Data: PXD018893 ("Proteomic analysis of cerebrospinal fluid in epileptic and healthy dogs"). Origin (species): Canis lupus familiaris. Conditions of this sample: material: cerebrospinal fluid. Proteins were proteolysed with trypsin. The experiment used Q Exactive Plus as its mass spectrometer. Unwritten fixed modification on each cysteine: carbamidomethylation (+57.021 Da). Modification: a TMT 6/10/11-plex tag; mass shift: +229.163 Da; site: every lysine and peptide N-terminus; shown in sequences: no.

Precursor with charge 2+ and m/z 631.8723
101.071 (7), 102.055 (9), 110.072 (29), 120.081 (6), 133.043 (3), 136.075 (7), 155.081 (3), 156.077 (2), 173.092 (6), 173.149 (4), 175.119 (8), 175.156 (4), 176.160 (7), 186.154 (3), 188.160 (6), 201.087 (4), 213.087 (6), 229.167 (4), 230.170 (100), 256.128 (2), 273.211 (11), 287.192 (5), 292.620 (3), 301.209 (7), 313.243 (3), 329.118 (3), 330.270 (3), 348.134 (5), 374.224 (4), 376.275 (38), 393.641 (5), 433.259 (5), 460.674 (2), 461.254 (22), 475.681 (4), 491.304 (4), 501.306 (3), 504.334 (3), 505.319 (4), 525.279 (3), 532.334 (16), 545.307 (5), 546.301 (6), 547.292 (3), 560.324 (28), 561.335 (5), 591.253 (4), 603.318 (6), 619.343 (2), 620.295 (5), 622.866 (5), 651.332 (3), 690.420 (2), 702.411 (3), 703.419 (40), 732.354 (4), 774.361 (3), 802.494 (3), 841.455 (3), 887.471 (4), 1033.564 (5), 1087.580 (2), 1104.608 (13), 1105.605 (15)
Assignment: GSSVPTEK (98%)
Calculated mass: 1261.7284 Da; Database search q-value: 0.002; Order taken from the database: P5-T6
Peak labels:
102.055 → Imm-E
230.170 → whole tag
287.192 → b1
374.224 → b2
376.275 → y1
433.259 → a3
461.254 → b3
505.319 → y2
560.324 → b4
622.866 → parent-H2O++
703.419 → y4
802.494 → y5
887.471 → b7